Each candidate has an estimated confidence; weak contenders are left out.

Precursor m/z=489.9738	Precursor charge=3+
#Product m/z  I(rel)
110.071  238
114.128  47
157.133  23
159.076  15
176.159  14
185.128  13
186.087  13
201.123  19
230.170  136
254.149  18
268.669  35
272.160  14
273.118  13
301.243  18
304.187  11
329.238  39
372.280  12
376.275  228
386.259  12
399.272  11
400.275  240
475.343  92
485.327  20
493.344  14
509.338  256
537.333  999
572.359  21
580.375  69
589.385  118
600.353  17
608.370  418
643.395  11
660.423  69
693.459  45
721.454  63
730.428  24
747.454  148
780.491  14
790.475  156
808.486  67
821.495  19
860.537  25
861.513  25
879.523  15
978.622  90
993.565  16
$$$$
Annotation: {"y1": 376.28, "y2": 475.34, "y3": 589.39, "y4": 660.42, "y5": 747.45, "y6": 860.54, "b1": 329.24, "b2": 400.28, "b3": 537.33, "b4": 608.37, "b5": 721.45, "b6": 808.49, "b7": 879.52, "b8": 993.57, "y3-NH3": 572.36, "y4-NH3": 643.40, "y5-NH3": 730.43, "b6-H2O": 790.48, "b7-H2O": 861.51, "a1": 301.24, "a2": 372.28, "a3": 509.34, "a4": 580.38, "a5": 693.46, "a6": 780.49, "int. AL-CO": 157.13, "int. SA": 159.08, "int. AL": 185.13, "int. AN": 186.09, "int. LS": 201.12, "int. ALS-H2O": 254.15, "int. ALS": 272.16, "int. SAN": 273.12, "Imm-H": 110.07, "tag ion": 230.17}
Top candidate: (tmt)-VAHALSANVK(tmt) (confident)
Elemental formula: C60[13C]8H116N16[15N]2O17
Precursor mass error: +1.4 ppm
Matched intensity: 93%
Bond coverage: 9 of 9
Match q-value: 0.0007
Protein match: Triosephosphate isomerase (NEMVEDRAFT_v1g166299, A7S4D2)
Protein positions: 112-121
Neutral mass: 1466.900 Da
Stretches of unproven order: none

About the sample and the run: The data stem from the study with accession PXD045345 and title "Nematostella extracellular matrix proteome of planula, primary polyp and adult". The sample material stems from Nematostella vectensis. Recorded for this sample: material: decellularized mesoglea (extracellular matrix). Proteins were proteolysed with trypsin. Measurements were performed with Q Exactive as the instrument.